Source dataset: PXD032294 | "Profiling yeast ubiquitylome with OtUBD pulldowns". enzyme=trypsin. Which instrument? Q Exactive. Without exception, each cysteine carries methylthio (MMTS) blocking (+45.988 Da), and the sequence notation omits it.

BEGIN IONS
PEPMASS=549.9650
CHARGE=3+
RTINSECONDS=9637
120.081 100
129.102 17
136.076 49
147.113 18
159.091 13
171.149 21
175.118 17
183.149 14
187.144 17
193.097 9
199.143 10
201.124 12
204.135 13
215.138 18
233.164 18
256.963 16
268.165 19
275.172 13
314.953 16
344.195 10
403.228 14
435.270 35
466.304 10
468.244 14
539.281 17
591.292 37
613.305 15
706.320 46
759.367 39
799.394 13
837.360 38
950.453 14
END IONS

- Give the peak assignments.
  147.113 [y1 +K] | 204.135 [y2 +G] | 275.172 [y3 +A] | 403.228 [y5 +GA] | 591.292 [y7 +GM] | 706.320 [y8 +D] | 837.360 [y9 +M] | 950.453 [y10 +L] | 199.143 [b2 +VV] | 129.102 [y1-18] | 466.304 [b5-18] | 171.149 [a2]

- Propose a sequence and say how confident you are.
  #1 VVATLLTLMDGMGAAGK (0.99)

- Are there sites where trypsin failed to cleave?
  Count: 0.

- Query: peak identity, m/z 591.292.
  The signal at m/z 591.292 corresponds to y7, namely the last 7 residues (GMGAAGK), charge 1+.